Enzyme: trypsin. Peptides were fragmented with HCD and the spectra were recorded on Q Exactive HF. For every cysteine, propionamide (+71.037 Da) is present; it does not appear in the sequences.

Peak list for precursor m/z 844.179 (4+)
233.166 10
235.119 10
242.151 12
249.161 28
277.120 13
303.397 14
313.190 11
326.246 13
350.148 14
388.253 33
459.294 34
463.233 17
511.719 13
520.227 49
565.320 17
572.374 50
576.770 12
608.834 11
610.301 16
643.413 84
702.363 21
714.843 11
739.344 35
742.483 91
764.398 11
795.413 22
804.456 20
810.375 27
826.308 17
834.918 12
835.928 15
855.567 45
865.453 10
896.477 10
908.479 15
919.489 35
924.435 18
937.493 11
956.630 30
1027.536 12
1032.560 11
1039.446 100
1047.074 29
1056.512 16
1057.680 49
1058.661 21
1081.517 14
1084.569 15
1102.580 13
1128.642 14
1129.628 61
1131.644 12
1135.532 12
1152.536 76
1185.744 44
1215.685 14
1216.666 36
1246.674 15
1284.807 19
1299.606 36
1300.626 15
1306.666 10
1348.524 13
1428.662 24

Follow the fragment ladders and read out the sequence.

The precursor at m/z 844.179, charge 4+, has a neutral mass of 3372.687 Da.

y ladder from the C-terminus, baseline water + proton = 19.018:
y? 388.253: +369.235 = an unread stretch
y? 459.294: +71.041 = A
y? 572.374: +113.080 = L/I
y? 643.413: +71.039 = A
y? 742.483: +99.070 = V
y? 855.567: +113.084 = L/I
y? 956.630: +101.063 = T
y? 1057.680: +101.050 = T
y? 1185.744: +128.064 = Q
y? 1284.807: +99.063 = V
From the last y ion to the intact peptide (MH+): 2088.89 = an unread stretch

b series, N-terminal end first, starting from the mass of a proton (1.007):
b2 235.119: +234.112 = a gap (could be A + Y, or F + S, or H + P, in either order)
b3 350.148: +115.029 = D
b4 463.233: +113.085 = L/I
b5 610.301: +147.068 = F
b6 739.344: +129.043 = E
b7 810.375: +71.031 = A
b8 924.435: +114.060 = N
b9 1039.446: +115.011 = D
b10 1152.536: +113.090 = L/I
b11 1299.606: +147.070 = F
b12 1428.662: +129.056 = E

Across the two ladders, b 1428.662 to the complement of y 1284.807: 661.23 = an unread stretch

Result: <gap 234.112>DLFEANDLFE<gap 661.23>VQTTLVALA<gap 369.235>, incomplete where a mass is shown. L = Leu or Ile.

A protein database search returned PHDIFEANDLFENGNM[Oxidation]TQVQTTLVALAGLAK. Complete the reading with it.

PH accounts for the 234.112 gap (calc. 234.112).
NGNM[Oxidation]TQ accounts for the 661.23 gap (calc. 661.249).
GLAK accounts for the 369.235 gap (calc. 369.238).
Whole peptide: calculated 3372.666 Da, measured 3372.687.

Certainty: 99%
Matched peaks: y4 388.25, y5 459.29, y6 572.37, y7 643.41, y8 742.48, y9 855.57, y10 956.63, y11 1057.68, y12 1185.74, y13 1284.81, b2 235.12, b3 350.15, b4 463.23, b5 610.30, b6 739.34, b7 810.38, b8 924.44, b9 1039.45, b9²⁺ 520.23, b10 1152.54, b10²⁺ 576.77, b11 1299.61, b12 1428.66, y21-H2O²⁺ 1102.58, b9-NH3²⁺ 511.72, int LAG 242.15, int FE 277.12, int ALAG 313.19